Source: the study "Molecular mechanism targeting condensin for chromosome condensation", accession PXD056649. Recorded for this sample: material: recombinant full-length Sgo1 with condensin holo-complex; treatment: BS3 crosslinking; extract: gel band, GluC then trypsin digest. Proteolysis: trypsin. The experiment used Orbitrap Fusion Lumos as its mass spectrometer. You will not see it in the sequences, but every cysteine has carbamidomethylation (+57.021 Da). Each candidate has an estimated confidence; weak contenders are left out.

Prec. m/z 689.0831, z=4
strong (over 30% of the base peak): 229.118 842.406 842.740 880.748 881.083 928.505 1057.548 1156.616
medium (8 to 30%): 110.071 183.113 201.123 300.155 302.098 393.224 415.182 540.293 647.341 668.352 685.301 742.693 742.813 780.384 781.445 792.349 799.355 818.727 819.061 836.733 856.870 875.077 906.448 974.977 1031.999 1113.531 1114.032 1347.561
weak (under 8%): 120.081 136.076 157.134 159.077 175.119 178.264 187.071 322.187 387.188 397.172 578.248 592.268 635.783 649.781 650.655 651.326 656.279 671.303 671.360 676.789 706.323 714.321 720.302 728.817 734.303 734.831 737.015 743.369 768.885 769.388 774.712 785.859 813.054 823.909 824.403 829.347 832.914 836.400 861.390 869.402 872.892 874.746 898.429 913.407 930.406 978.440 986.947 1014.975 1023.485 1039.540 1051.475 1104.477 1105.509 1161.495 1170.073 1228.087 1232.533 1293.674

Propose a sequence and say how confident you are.
IDADLYNHFQNEHVEFIQFAFR
Match confidence: secure, 99%

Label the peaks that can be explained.
110.071 Imm-H, 120.081 Imm-F, 136.076 Imm-Y, 159.077 int DA-CO, 175.119 y_1, 187.071 int DA, 201.123 a_2, 229.118 b_2, 300.155 b_3, 302.098 int DAD, 322.187 y_2, 387.188 a_4, 393.224 y_3, 397.172 b_4-H2O, 415.182 b_4, 540.293 y_4, 647.341 y_10(2+), 651.326 y_5-NH3, 668.352 y_5, 742.693 y_17(3+), 768.885 y_12(2+), 769.388 y_12(2+) 13C, 780.384 y_18(3+), 799.355 b_13(2+), 818.727 y_19(3+), 819.061 y_19(3+) 13C, 823.909 y_13-H2O(2+), 824.403 y_13-NH3(2+), 832.914 y_13(2+), 842.406 y_20(3+), 842.740 y_20(3+) 13C, 880.748 y_21(3+), 881.083 y_21(3+) 13C, 906.448 y_14(2+), 913.407 b_15(2+), 928.505 y_7, 974.977 y_15(2+), 978.440 b_16-NH3(2+), 986.947 b_16(2+), 1023.485 y_16-NH3(2+), 1031.999 y_16(2+), 1039.540 y_8-H2O, 1057.548 y_8, 1113.531 y_17(2+), 1114.032 y_17(2+) 13C, 1156.616 y_9, 1170.073 y_18(2+), 1293.674 y_10

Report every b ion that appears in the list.
b2, b3, b4, b13, b15 and b16.

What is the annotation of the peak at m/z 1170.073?
Ion: y_18(2+). m/z: 1170.073. Corresponds to the last 18 residues (LYNHFQNEHVEFIQFAFR), charge 2+.